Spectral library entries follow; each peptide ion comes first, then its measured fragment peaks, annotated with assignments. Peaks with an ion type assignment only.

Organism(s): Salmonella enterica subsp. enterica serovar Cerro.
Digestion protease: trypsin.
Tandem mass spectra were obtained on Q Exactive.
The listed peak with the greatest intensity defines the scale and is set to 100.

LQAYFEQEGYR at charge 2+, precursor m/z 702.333
242.150: 100 "b(2)", 1162.516: 94 "y(9)", 928.416: 51 "y(7)"
1091.475: 41 "y(8)", 225.123: 35 "b(2)-NH3", 120.081: 32 "immonium F"
136.076: 31 "immonium Y", 395.203: 28 "y(3)", 313.187: 28 "b(3)"
175.119: 26 "y(1)", 652.308: 21 "y(5)", 524.246: 7 "y(4)"
636.781: 7 "y(10)-H2O++"
Confidence: 0.99

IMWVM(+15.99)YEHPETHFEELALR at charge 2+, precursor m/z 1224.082
1341.682: 100 "y(11)", 1192.583: 71 "precursor-CH4SO++ isotope", 1192.082: 41 "precursor-CH4SO++"
1478.735: 34 "y(12)", 431.211: 18 "b(3)", 959.458: 15 "y(15)++"
1607.788: 14 "y(13)", 175.119: 13 "y(1)", 1770.840: 12 "y(14)"
1917.914: 12 "y(15)", 1042.487: 11 "b(8)-CH4SO", 1115.598: 10 "y(9)"
1014.524: 10 "y(8)", 285.134: 9 "HF internal", 472.326: 8 "y(4)"
601.366: 8 "y(5)", 1244.633: 8 "y(10)", 245.132: 7 "b(2)"
217.137: 6 "a(2)", 885.930: 6 "y(14)++", 739.874: 6 "y(12)++"
1106.486: 5 "b(8)", 677.312: 5 "b(5)", 530.280: 5 "b(4)"
905.429: 5 "b(7)-CH4SO", 1008.976: 5 "y(16)++", 1215.586: 5 "precursor-NH3++"
Confidence: 0.99

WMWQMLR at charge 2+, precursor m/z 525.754
159.092: 100 "immonium W", 86.097: 53 "immonium L/I", 733.381: 52 "y(5)"
290.132: 30 "a(2)", 175.119: 28 "y(1)", 547.302: 28 "y(4)"
419.244: 16 "y(3)", 104.053: 16 "immonium M", 864.427: 12 "y(6)"
315.145: 10 "WQ internal", 530.278: 8 "y(4)-NH3", 288.201: 8 "y(2)"
158.093: 7 "y(1)-NH3", 271.176: 6 "y(2)-NH3", 318.127: 5 "b(2)"
Confidence: 0.99

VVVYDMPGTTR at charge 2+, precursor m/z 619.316
171.149: 100 "a(2)", 199.144: 97 "b(2)", 662.328: 53 "y(6)"
531.288: 45 "y(5)", 940.418: 43 "y(8)", 777.354: 39 "y(7)"
1039.487: 35 "y(9)", 136.076: 22 "immonium Y", 378.166: 19 "VYD internal"
235.143: 17 "VY-CO internal", 175.119: 16 "y(1)", 298.212: 14 "b(3)"
155.081: 14 "PG internal", 514.263: 10 "y(5)-NH3", 104.053: 9 "immonium M"
263.139: 6 "VY internal", 279.097: 5 "YD internal", 158.092: 4 "y(1)-NH3"
645.303: 3 "y(6)-NH3", 276.168: 2 "y(2)", 644.317: 2 "y(6)-H2O"
Confidence: 0.99